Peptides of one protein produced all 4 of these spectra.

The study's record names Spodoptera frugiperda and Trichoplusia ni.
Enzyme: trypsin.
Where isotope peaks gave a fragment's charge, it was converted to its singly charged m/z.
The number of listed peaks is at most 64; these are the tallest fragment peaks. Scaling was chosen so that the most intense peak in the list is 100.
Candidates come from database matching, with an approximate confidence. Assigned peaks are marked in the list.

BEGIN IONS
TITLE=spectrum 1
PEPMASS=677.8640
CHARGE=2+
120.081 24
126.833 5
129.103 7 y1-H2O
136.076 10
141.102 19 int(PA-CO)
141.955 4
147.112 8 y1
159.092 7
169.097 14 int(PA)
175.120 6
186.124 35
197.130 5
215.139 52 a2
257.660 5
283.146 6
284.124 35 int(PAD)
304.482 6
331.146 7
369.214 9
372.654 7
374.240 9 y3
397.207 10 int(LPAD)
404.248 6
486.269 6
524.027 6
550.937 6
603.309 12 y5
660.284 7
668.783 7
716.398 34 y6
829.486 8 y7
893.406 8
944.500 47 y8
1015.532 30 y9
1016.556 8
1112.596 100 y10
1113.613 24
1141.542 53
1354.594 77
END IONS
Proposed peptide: ELPADILDNLNK
P(correct): 99%

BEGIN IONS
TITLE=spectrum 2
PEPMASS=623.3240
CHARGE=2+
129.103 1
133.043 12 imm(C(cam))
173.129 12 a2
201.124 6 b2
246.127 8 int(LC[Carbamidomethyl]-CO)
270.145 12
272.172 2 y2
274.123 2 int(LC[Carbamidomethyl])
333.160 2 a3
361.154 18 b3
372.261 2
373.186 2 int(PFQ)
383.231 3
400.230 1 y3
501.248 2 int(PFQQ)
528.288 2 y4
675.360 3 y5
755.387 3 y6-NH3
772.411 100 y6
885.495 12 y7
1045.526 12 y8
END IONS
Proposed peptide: SLC[Carbamidomethyl]IPFQQPR
P(correct): 99%

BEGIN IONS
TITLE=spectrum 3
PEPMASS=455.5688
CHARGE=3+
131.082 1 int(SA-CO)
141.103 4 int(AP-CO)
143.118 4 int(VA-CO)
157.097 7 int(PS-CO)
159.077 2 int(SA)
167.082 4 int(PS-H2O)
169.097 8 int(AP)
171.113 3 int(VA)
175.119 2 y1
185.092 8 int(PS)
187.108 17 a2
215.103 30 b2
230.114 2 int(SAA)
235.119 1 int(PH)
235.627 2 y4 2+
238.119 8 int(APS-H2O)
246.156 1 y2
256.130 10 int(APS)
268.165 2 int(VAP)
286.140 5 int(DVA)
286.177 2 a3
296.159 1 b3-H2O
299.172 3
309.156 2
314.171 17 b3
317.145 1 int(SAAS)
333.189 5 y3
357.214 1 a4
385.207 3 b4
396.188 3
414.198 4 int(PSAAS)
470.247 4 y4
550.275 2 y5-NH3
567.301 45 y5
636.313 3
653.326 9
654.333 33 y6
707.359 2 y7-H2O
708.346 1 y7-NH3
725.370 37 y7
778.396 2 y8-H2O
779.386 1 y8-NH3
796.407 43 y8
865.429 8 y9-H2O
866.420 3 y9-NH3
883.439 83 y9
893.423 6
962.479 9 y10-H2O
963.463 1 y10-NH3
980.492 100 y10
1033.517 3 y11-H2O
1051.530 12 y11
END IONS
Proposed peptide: VDVAPSAASPHSAR
P(correct): 99%

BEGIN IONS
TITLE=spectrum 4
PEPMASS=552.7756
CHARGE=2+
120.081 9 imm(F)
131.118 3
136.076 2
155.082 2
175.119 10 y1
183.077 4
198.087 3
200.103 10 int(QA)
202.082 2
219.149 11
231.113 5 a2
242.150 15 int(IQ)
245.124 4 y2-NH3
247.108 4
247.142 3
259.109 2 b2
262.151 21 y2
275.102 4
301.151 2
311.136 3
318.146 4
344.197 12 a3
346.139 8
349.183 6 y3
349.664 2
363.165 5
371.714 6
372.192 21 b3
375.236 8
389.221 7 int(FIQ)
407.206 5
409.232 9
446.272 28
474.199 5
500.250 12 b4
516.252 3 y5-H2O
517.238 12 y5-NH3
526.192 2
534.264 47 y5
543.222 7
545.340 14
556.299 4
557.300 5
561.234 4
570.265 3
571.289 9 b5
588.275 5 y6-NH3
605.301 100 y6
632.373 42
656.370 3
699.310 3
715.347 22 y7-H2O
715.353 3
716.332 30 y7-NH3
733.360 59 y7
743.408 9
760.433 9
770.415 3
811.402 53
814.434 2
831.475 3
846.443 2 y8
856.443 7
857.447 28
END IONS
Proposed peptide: [Gln->pyro-Glu]-QFIQAQGSSR
P(correct): 99%

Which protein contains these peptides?
Bifunctional glutamate/proline--tRNA ligase (LOC113498448, A0A7E5W0U1, Trichoplusia ni).